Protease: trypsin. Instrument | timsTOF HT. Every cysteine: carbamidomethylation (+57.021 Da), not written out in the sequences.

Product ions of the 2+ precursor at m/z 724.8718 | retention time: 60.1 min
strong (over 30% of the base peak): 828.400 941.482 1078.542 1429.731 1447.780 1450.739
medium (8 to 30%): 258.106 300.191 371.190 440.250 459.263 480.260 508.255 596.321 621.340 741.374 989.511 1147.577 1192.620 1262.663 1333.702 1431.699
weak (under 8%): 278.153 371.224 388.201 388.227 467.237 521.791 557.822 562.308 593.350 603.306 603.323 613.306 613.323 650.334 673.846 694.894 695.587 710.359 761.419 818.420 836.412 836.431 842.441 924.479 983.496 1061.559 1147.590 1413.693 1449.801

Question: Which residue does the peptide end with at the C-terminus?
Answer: Arginine, i.e. R.

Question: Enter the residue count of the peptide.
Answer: Its length is 12 residues.

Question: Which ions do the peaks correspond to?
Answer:
| m/z | ion |
|---|---|
| 258.106 | b3+ |
| 371.190 | b4+ |
| 480.260 | a5+ |
| 508.255 | b5+ |
| 596.321 | y9++ |
| 603.323 | b6-H2O+ |
| 613.306 | y4+ |
| 621.340 | b6+ |
| 741.374 | y5+ |
| 818.420 | b8-H2O+ |
| 828.400 | y6+ |
| 836.431 | b8+ |
| 941.482 | y7+ |
| 983.496 | b9+ |
| 1078.542 | y8+ |
| 1262.663 | y10+ |
| 1333.702 | y11+ |

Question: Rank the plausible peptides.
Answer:
  DAALHLSQFYQR (confidence 99%)

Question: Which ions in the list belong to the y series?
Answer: y4, y5, y6, y7, y8, y9, y10 and y11.

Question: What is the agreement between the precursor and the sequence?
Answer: Theoretical m/z = 724.8677, thus error = +5.7 ppm.

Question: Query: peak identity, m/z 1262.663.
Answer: That peak, m/z 1262.663, is y10+: the last 10 residues (ALHLSQFYQR), charge 1+.

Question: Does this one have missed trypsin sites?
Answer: Zero missed sites.